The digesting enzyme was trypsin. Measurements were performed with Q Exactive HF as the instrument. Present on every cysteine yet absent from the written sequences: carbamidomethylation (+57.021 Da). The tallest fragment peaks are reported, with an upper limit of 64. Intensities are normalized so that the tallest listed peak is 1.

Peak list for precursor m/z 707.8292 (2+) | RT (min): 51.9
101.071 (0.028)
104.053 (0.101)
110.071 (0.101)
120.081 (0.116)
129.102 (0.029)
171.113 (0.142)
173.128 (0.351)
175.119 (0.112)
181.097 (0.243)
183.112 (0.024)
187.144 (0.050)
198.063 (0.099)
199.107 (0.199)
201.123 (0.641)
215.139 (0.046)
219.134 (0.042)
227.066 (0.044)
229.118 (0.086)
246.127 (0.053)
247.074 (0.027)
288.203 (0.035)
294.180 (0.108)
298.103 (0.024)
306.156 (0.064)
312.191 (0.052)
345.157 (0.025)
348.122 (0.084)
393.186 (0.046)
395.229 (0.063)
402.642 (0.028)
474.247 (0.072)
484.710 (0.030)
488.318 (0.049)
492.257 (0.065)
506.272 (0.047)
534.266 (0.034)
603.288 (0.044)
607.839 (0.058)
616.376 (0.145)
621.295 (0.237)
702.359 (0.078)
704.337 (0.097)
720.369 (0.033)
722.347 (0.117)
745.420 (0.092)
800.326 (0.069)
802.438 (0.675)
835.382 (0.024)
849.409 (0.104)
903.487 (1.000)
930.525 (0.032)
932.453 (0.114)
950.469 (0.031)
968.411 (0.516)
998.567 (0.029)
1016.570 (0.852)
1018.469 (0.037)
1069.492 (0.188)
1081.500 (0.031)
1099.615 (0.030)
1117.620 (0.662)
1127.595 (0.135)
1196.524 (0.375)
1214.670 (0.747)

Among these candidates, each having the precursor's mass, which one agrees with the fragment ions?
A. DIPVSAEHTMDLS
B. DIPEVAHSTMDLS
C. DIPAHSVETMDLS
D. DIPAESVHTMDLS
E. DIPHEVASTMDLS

C, DIPAHSVETMDLS. Looking at matched b and y ions, we get 6 for A, 6 for B, 9 for C, 7 for D and 6 for E.

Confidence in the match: 99%
Fragment assignments: {"a2": 201.123, "b11": 1196.524, "b6": 621.295, "b9-18": 932.453, "b8": 849.409, "imm M": 104.053, "imm H": 110.071, "b2": 229.118, "TMD internal": 348.122, "b7-18": 702.359, "PAHSV internal": 492.257, "PAH internal": 306.156, "a5": 506.272, "PAHS internal": 393.186, "b6-18": 603.288, "y2": 219.134, "b5": 534.266, "b7": 720.369, "b9": 950.469, "b10": 1081.500}
Probable co-eluting peptide: TVPTLTGEQSILR (2+, m/z 707.90): y1 175.119, y2 288.203, y4 488.318, y5 616.376, y6 745.420, y7 802.438, y8 903.487, y9 1016.570, y10 1117.620, b11 1127.595, y11 1214.670